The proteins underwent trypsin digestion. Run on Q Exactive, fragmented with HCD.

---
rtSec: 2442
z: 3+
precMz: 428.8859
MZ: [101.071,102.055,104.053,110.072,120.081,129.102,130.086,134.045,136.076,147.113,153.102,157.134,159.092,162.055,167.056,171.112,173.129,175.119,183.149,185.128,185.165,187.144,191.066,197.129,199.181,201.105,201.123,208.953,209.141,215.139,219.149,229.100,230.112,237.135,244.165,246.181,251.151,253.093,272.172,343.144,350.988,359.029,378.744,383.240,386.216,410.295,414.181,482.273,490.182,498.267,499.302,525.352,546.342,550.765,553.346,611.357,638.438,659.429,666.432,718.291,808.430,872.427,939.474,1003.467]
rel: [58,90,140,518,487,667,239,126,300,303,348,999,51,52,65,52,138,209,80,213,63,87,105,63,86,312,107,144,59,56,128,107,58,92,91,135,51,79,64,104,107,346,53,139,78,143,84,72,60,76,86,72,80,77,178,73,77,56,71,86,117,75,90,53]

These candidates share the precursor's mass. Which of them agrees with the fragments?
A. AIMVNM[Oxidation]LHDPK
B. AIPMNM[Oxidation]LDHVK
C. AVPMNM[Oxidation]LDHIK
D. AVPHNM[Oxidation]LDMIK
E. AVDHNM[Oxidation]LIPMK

Result: B, AIPMNM[Oxidation]LDHVK. b and y ions matched in the spectrum: 4 for A, 9 for B, 2 for C, 2 for D and 2 for E.

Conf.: high, 95%
Labelled peaks: 147.113 (y1); 246.181 (y2); 383.240 (y3); 498.267 (y4); 611.357 (y5); 872.427 (y7); 1003.467 (y8); 550.765 (y9²⁺); 185.128 (b2); 129.102 (y1-H2O); 130.086 (y1-NH3); 808.430 (y7-CH4SO); 939.474 (y8-CH4SO); 157.134 (a2); 343.144 (PMN internal); 490.182 (PMNM[Oxidation] internal); 718.291 (PMNM[Oxidation]LD internal); 104.053 (Imm-M); 110.072 (Imm-H)